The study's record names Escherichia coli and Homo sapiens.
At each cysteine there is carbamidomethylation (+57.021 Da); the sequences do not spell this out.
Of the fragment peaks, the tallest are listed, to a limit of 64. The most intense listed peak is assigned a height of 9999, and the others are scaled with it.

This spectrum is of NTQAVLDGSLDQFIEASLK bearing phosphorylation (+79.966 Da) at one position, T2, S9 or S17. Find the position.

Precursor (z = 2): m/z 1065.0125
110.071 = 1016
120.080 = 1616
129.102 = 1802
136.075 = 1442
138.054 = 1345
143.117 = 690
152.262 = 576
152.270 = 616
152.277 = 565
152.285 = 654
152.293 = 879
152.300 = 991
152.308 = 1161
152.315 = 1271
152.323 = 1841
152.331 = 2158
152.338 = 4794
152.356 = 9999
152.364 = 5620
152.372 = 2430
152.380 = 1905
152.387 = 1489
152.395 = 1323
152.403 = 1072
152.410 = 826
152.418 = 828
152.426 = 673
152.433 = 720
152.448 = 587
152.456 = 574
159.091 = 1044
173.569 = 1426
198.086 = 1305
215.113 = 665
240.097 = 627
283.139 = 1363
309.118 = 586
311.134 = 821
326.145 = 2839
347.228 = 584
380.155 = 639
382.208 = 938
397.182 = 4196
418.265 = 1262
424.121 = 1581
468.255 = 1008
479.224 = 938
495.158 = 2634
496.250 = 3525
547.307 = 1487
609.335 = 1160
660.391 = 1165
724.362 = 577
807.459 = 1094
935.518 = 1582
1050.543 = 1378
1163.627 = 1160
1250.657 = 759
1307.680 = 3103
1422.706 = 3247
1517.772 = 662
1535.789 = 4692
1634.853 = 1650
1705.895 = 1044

T2 bears the modification, and the peptide is NT[Phospho]QAVLDGSLDQFIEASLK. Placement on T2 fits y12 at 1307.680, y13 at 1422.706 and y14 at 1535.789; placement on S9 does not. Checked against y12 at 1307.680, y13 at 1422.706 and y14 at 1535.789: T2 fits, no fit for S17.

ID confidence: 0.99
Fragment annotation: {"347.228": "y3", "418.265": "y4", "547.307": "y5", "660.391": "y6", "807.459": "y7", "935.518": "y8", "1050.543": "y9", "1163.627": "y10", "1250.657": "y11", "1307.680": "y12", "1422.706": "y13", "1535.789": "y14", "1634.853": "y15", "1705.895": "y16", "424.121": "b3", "495.158": "b4", "129.102": "y1-18", "1517.772": "y14-18", "198.086": "b2-98", "326.145": "b3-98", "397.182": "b4-98", "496.250": "b5-98", "609.335": "b6-98", "724.362": "b7-98", "120.080": "imm(F)"}